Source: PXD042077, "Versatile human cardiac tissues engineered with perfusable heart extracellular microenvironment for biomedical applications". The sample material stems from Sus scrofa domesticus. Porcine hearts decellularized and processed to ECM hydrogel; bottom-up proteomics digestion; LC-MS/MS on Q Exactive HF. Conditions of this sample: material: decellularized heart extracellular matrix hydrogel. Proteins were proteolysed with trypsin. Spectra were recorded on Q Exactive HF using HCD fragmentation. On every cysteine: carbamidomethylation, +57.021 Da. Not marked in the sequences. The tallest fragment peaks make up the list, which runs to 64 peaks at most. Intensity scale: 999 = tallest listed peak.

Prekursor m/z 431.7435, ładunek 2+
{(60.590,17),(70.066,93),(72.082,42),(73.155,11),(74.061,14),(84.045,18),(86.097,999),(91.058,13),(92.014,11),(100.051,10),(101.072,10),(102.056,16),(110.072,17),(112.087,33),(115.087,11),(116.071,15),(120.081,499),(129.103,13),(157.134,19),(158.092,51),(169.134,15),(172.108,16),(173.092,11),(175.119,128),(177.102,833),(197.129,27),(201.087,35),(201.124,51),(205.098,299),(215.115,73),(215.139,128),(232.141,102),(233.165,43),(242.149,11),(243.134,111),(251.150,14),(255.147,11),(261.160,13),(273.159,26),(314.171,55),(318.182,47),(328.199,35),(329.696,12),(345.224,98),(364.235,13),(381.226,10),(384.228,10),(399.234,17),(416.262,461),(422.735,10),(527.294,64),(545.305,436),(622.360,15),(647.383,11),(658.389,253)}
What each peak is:
86.097: imm L/I
177.102: a2
120.081: imm F
416.262: y4
545.305: y5
205.098: b2
658.389: y6
215.139: internal LE-CO
175.119: y1
243.134: internal LE
232.141: y2
345.224: y3
215.115: y2-NH3
527.294: y5-H2O
314.171: internal LEA
158.092: y1-NH3
318.182: b3
233.165: internal FL-CO
201.087: internal EA
328.199: y3-NH3
112.087: imm R-NH3
273.159: y5++
84.045: imm E-H2O
399.234: y4-NH3
102.056: imm E
261.160: internal FL
329.696: y6++
242.149: internal ALG
173.092: internal EA-CO
422.735: prec-H2O++
Top hit: GFLEALGR
Certainty: confident
Explained intensity: 91%
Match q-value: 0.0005
Precursor neutral mass: 861.472 Da
Residues the ladder does not order: G1-F2